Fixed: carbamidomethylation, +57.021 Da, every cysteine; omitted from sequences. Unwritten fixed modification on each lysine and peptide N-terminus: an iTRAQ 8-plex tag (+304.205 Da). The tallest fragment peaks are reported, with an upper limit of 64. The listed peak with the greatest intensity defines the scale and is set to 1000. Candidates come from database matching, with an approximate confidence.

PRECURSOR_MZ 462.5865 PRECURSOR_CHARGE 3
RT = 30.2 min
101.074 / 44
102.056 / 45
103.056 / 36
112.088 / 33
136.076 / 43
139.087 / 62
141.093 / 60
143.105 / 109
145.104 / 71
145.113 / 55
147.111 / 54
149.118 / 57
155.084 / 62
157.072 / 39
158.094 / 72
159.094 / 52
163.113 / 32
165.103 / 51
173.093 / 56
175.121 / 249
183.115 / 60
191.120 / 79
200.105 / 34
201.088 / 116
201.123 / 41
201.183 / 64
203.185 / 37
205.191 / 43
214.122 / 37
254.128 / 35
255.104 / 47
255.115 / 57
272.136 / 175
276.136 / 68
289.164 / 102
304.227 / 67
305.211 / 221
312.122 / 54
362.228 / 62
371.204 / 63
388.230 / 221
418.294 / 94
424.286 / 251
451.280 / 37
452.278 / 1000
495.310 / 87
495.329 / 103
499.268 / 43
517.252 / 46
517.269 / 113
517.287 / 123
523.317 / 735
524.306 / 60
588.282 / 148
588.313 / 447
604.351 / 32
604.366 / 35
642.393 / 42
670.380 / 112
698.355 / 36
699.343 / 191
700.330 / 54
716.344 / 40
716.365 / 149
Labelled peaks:
452.28  b1
523.32  b2
588.31  y5
424.29  a1
175.12  y1
305.21  cleaved tag
388.23  y3
699.34  y6-NH3
272.14  y2-NH3
716.37  y6
201.09  AE internal
517.27  y4
670.38  b3
495.33  a2
289.16  y2
158.09  y1-NH3
276.14  FQ internal
371.20  y3-NH3
173.09  AE-CO internal
102.06  E immonium
499.27  y4-H2O
642.39  a3
698.36  y6-H2O
Top candidate: FAFQAEVNR
How sure: 0.99
PTMs: only the fixed ones | Precursor mass error: -2.1 ppm | Share of listed intensity explained: 66% | Backbone bonds with an ion: 8 of 8 | Source protein: Histidine kinase/HSP90-like ATPase domain-containing protein (HSP90B1, A0ABI7Y6C6) | Species: Felis catus | Order not shown by the fragments: none

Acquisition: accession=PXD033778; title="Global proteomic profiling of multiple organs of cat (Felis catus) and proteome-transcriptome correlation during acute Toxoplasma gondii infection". Biological source: Felis catus. Sample details: time: 7 days post-infection. Enzymatic digestion was performed using trypsin. Spectra from TripleTOF 5600.